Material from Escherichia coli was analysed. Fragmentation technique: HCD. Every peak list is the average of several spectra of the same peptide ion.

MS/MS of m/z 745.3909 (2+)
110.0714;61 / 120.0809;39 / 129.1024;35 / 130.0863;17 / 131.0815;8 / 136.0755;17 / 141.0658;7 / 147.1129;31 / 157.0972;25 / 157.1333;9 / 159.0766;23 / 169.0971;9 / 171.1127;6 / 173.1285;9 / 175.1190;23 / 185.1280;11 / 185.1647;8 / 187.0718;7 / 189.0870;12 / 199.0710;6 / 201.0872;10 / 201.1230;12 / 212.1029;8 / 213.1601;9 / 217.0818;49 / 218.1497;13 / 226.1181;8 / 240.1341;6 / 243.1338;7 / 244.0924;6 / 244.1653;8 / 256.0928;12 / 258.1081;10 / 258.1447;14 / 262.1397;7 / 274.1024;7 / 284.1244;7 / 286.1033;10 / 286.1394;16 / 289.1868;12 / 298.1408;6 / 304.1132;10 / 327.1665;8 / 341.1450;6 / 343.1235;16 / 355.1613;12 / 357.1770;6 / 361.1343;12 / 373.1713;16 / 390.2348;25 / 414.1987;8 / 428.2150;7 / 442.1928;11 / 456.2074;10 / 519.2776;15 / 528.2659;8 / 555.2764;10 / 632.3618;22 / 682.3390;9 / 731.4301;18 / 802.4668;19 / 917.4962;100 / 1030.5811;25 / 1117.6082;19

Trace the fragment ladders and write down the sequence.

With a charge of 2+, the precursor at m/z 745.3909 amounts to 1488.767 Da as a neutral molecule.

In the y series, reading runs from the C-terminus and begins at water plus a proton (19.018):
y1 147.1129: +128.0951 = K
y2 218.1497: +71.0368 = A
y3 289.1868: +71.0371 = A
y4 390.2348: +101.0480 = T
y5 519.2776: +129.0428 = E
y6 632.3618: +113.0842 = L/I
y7 731.4301: +99.0683 = V
y8 802.4668: +71.0367 = A
y9 917.4962: +115.0294 = perhaps D
y10 1030.5811: +113.0849 = L/I
y11 1117.6082: +87.0271 = S
Gap between the last y ion and the whole peptide (MH+): 372.17 = perhaps W + W

The b ions, taken from the N-terminus, build up from a proton (1.007):
b 157.0972: +156.0899 = a gap (could be R, or G + V, in either order)
b 258.1447: +101.0475 = T
b 373.1713: +115.0266 = D

Reading, N- to C-terminus: [156.0899 Da]TDSL[115.0294 Da]AVLETAAK (unresolved stretches are given as masses). Read L as L or I.

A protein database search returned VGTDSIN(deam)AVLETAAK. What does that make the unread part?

156.0899 = VG (calculated 156.090)
115.0294 = N(deam) (calculated 115.027)
The peptide's calculated mass is 1488.767 Da.

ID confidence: high, 99%
Annotated peaks: 147.1129 (y1), 218.1497 (y2), 289.1868 (y3), 390.2348 (y4), 519.2776 (y5), 632.3618 (y6), 731.4301 (y7), 802.4668 (y8), 917.4962 (y9), 1030.5811 (y10), 1117.6082 (y11), 157.0972 (b2), 258.1447 (b3), 373.1713 (b4), 130.0863 (y1-NH3), 201.1230 (y2-NH3), 240.1341 (b3-H2O), 355.1613 (b4-H2O), 442.1928 (b5-H2O), 555.2764 (b6-H2O), 129.1024 (a2), 131.0815 (internal-GT-CO), 141.0658 (internal-GT-H2O), 159.0766 (internal-GT), 171.1127 (internal-AV), 185.1647 (internal-VL-CO), 187.0718 (internal-N(deam)A), 189.0870 (internal-TD-CO), 199.0710 (internal-TD-H2O), 213.1601 (internal-VL), 217.0818 (internal-TD), 243.1338 (internal-LE), 256.0928 (internal-GTD-H2O), 274.1024 (internal-GTD), 286.1033 (internal-TDS-H2O), 286.1394 (internal-N(deam)AV), 304.1132 (internal-TDS), 361.1343 (internal-GTDS)